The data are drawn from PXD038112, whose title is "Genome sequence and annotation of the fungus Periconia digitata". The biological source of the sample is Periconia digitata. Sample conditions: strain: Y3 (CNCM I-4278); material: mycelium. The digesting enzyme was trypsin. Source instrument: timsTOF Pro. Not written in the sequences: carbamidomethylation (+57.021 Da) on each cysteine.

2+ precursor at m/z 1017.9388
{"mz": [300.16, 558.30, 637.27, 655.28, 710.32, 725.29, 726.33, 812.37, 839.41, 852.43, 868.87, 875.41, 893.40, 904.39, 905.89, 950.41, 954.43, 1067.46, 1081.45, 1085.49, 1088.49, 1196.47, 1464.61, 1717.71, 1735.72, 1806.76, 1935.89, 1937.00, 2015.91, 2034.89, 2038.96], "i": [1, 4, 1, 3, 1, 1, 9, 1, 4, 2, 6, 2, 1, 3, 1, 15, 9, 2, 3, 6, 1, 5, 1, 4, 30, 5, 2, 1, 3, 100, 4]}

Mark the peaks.
558.30 [y5], 725.29 [y6], 950.41 [y8], 1081.45 [y9], 1196.47 [y10], 1735.72 [y15], 1806.76 [y16], 300.16 [b3], 655.28 [b6], 726.33 [b7], 839.41 [b8], 954.43 [b9], 1085.49 [b10], 852.43 [y8-H3PO4], 1717.71 [y15-H2O], 637.27 [b6-H2O], 1067.46 [b10-H2O], 2034.89 [p]

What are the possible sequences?
1. DLAPEEAIDMPQS(+79.97)PAQSR	highly likely

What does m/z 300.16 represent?
The peak at m/z 300.16 is assigned to b3, which represents the first 3 residues (DLA), charge 1+.

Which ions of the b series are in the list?
b3, b6, b7, b8, b9 and b10.

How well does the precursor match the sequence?
The calculated m/z comes out at 1017.9455, for an error of -6.6 ppm.

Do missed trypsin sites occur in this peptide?
Count: 0.